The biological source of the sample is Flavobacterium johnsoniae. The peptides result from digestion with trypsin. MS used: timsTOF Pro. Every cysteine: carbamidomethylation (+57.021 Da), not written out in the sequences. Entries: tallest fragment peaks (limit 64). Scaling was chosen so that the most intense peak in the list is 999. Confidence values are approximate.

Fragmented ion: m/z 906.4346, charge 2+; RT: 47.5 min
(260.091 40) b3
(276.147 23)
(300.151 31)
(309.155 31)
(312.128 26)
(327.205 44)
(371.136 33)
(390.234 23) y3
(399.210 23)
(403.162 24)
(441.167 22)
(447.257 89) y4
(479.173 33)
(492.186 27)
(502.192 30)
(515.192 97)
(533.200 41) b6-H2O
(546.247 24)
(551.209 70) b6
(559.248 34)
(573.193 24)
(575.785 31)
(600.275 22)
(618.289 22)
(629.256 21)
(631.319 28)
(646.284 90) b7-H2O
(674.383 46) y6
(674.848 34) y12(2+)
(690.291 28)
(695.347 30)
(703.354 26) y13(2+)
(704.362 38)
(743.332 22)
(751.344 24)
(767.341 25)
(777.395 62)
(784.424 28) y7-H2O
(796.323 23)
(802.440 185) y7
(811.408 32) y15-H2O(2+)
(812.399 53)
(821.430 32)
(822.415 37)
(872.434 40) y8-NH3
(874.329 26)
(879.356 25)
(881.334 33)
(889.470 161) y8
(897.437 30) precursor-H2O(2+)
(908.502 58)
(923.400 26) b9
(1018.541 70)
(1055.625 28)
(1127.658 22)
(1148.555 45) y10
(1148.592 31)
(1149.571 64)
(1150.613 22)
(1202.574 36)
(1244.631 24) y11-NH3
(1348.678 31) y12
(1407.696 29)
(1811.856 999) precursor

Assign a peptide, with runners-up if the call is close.
GDSFGSIMQSQNIGDKK (confidence 0.99)

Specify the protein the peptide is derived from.
Murein DD-endopeptidase MepM and murein hydrolase activator NlpD, contain LysM domain (SAMN05444388_10982, A0A1M5S0G3), residues 55 to 71.

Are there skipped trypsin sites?
1 (after K16).

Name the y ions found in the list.
y3, y4, y6, y7, y8, y10, y12 and y13.

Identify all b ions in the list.
b3, b6 and b9.